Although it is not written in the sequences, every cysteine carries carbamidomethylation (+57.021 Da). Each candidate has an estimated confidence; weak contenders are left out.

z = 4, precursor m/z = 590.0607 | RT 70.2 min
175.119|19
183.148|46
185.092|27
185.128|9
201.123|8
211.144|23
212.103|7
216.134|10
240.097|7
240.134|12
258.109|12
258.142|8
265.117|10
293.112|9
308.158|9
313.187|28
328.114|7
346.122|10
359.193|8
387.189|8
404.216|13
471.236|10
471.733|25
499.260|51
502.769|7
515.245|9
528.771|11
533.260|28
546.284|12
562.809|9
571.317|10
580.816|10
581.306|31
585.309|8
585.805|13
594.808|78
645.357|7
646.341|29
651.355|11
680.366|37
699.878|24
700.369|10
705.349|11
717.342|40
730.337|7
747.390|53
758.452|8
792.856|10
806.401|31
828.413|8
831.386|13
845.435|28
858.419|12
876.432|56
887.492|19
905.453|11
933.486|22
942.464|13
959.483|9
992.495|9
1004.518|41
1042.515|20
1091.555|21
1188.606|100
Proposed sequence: IWYYSTKVQLAELIDCLNK
Conf.: 30%
Other candidates: SAVMSTGNQLLHLKEADTATLR via the M+1 peak 15%; other 55%
Another sequence also explains some of the peaks.
Neutral mass: 2356.214 Da
Marked peaks (first sequence): int QLA = 313.187, b7++ = 471.733, b9++ = 585.309, p-NH3++++ = 585.805, y10++ = 594.808, y12-NH3++ = 699.878, y7-NH3 = 858.419, b7 = 942.464, b16++ = 992.495, y8 = 1004.518, y10 = 1188.606

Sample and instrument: The study covers Macaca mulatta and Rattus norvegicus. Conditions of this sample: material: dorsolateral prefrontal cortex; time: 7 years of age; age group: young; extract: heat-stable fraction, total lysate (unenriched). Digestion protease: trypsin. Tandem mass spectra were obtained on Q Exactive.